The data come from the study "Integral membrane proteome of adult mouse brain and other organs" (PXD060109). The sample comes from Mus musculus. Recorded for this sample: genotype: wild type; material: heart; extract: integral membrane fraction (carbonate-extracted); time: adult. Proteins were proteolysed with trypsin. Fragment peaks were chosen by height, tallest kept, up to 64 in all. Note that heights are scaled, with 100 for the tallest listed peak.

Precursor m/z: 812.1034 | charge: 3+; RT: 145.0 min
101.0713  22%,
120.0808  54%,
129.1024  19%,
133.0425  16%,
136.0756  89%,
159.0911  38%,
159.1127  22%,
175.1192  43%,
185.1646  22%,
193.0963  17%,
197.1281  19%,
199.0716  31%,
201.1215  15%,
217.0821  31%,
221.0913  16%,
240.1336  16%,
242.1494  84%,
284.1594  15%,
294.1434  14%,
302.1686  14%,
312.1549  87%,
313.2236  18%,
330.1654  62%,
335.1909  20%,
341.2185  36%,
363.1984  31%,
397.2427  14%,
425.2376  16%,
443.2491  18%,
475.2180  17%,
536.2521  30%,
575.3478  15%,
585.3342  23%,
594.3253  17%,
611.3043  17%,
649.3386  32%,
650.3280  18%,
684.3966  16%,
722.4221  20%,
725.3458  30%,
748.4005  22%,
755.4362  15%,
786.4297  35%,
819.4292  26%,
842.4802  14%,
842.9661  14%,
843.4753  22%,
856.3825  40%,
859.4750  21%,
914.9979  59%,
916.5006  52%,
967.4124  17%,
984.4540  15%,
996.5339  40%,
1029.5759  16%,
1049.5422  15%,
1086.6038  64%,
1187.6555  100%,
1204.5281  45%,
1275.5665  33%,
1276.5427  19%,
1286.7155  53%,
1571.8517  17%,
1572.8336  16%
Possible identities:
- ESILYGSLGS[+27.9949]IVTGLGHFLVTSR [0.85]
Molecular formula: C110H176N28O34 | Bond coverage: 16 of 22 | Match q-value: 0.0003 | Precursor neutral mass: 2433.288 Da | Stretches of unproven order: E1-S2, G6-S7, G9-I11, L19-V20, T21-S22
Fragment assignments:
- 1187.6555: y11
- 136.0756: imm Y
- 312.1549: b3-H2O
- 1086.6038: y10
- 330.1654: b3
- 914.9979: y18++
- 120.0808: imm F
- 1286.7155: y12
- 916.5006: y8
- 175.1192: y1
- 996.5339: y19++
- 786.4297: y15++
- 199.0716: b2-H2O
- 363.1984: y3
- 217.0821: b2
- 585.3342: y11-H2O++
- 843.4753: y16++ M+1
- 859.4750: y7
- 722.4221: y6
- 443.2491: b4
- 193.0963: internal YG-CO
- 594.3253: y11++
- 1571.8517: y15
- 1029.5759: y9
- 425.2376: b4-H2O
- 221.0913: internal YG
- 575.3478: y5
- 201.1215: internal SI
- 302.1686: a3
- 842.9661: y16++